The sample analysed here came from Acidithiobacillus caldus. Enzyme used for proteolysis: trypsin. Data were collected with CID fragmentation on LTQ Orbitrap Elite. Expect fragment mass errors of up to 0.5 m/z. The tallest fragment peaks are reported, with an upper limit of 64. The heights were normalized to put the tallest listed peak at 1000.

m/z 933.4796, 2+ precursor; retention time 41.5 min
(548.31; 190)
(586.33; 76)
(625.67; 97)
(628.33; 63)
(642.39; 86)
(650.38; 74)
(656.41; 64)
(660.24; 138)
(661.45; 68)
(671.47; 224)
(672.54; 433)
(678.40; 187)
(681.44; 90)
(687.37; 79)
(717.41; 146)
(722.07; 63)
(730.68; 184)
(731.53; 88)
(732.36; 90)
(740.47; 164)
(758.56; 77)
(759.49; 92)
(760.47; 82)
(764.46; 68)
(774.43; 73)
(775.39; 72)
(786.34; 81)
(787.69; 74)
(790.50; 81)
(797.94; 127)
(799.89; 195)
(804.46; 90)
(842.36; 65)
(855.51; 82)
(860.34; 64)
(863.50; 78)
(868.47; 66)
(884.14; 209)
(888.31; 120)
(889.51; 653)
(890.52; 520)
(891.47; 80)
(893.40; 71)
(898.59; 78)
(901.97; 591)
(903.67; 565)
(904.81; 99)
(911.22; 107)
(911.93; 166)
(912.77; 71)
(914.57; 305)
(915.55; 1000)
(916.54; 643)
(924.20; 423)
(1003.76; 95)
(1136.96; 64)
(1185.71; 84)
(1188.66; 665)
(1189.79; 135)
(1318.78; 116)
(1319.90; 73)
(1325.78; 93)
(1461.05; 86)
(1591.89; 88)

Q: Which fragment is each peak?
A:
548.31 y5
650.38 a7
678.40 b7
759.49 y7-NH3
764.46 y14²⁺
799.89 y15²⁺
863.50 y8
884.14 y17²⁺
924.20 prec-H2O²⁺
1003.76 b10
1185.71 b12-H2O
1188.66 y11
1189.79 y11 M+1
1318.78 b13
1319.90 b13 M+1
1325.78 y12
1591.89 b16

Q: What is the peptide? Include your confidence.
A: VPAATTHPEVSIDAAMQK, very high, 99%

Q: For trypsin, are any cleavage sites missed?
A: None.

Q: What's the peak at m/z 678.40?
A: Ion: b7. m/z: 678.40. Corresponds to the first 7 residues (VPAATTH), charge 1+.

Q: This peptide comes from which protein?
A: CBS domain-containing protein (BAE30_15765, A0A1E7YRX3), residues 45 to 62 (shared; other genes: 1).

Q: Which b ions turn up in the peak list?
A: b7, b10, b13 and b16.